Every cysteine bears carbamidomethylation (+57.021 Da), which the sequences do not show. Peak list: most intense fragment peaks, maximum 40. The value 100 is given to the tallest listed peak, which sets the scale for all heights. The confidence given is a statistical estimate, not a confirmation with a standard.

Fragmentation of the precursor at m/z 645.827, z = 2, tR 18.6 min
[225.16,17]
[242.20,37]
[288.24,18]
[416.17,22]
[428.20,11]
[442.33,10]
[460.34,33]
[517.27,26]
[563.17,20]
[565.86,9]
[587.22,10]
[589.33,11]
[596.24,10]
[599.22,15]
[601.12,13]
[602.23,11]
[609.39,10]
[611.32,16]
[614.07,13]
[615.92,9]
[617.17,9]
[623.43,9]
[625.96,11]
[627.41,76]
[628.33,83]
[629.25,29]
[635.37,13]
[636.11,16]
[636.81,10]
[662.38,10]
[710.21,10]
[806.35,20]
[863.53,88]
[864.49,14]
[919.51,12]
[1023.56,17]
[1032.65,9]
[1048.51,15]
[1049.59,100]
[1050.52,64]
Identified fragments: y3 +IQR (416.17), y4 +M(ox) (563.17), y5 +V (662.38), y7 +GS (806.35), y8 +G (863.53), y10 +N(deam)A (1049.59), y11 2+ +Q (589.33), b2 +IQ (242.20), b4 +N(deam)A (428.20), b2-NH3 (225.16), b7-H2O (611.32), b8-H2O (710.21), parent-H2O 2+ (636.81), y8 13C (864.49), y10 13C (1050.52)
Peptide: IQN(deam)AGGSVM(ox)IQR
Chance of being right: 98%
Calculated monoisotopic mass: 1289.6398 Da
Bonds covered: 7 of 11
Residues whose order the peaks leave open: N3-A4, G6-S7, I10-R12

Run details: Sample: Homo sapiens. The study maps the interactome of isoleucyl-tRNA synthetase (IARS1/IleRS) to see how it associates with the multi-synthetase complex and other proteins. Flag-tagged wild-type IleRS, a C-terminal-deleted IleRS and the UNE-I domain alone were expressed in HEK293T cells and affinity-purified for mass spectrometry. The digestion used trypsin. The mass spectrometer used for acquisition was Orbitrap Fusion Lumos. The fragment scans are low resolution (about ±0.5 m/z).